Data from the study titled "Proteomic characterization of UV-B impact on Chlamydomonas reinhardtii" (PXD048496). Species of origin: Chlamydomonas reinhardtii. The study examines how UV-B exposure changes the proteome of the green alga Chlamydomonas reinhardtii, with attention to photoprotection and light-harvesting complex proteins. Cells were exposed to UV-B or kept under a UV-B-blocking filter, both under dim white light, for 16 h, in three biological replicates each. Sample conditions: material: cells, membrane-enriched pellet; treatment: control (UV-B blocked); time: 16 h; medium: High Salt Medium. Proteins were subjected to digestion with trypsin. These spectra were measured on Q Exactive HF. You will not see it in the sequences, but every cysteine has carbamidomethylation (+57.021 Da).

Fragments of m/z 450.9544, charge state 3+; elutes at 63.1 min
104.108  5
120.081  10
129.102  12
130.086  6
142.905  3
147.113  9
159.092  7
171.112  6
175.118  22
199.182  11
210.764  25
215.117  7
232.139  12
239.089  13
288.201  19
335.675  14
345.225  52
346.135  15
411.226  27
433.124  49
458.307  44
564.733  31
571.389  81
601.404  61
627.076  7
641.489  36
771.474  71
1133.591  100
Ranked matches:
- LKQPLAELLLGR - secure, 99%
Error: +1.4 ppm
Share of listed intensity explained: 38%
Cleavages seen: 6 of 11
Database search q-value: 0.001
Protein: DNA-directed RNA polymerase I subunit rpa49 (CHLRE_01g070567v5, A0A2K3E8L0)
Position in protein: 351-362
Organism: Chlamydomonas reinhardtii
Measured neutral mass: 1349.841 Da
Order not fixed by the main ion series: L1-L5, A6-E7
Assigned peaks:
- 175.118: y1
- 215.117: y2-NH3
- 232.139: y2
- 345.225: y3
- 458.307: y4
- 571.389: y5
- 771.474: y7